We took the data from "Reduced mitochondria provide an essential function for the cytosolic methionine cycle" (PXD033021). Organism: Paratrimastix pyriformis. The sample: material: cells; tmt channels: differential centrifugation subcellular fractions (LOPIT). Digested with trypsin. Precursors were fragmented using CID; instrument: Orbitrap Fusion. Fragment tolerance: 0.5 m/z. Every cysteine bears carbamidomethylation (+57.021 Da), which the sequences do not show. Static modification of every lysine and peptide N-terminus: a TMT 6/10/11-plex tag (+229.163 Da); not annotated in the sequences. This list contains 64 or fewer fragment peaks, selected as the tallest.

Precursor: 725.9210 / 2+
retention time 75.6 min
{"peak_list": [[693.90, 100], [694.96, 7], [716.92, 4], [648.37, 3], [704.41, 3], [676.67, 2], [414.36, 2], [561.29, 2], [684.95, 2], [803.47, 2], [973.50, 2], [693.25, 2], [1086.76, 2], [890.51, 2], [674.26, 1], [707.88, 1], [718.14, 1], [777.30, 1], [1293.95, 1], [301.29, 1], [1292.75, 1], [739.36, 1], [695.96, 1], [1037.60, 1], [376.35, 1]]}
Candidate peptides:
1. AIM[Oxidation]LESGQK	0.90
Error: +0.5 ppm
Intensity explained: 8%
Cleavages seen: 2 of 8
Neutral mass: 1449.827 Da
Assignments:
  414.36 b2
  648.37 y4
  716.92 parent-18^2
  803.47 b5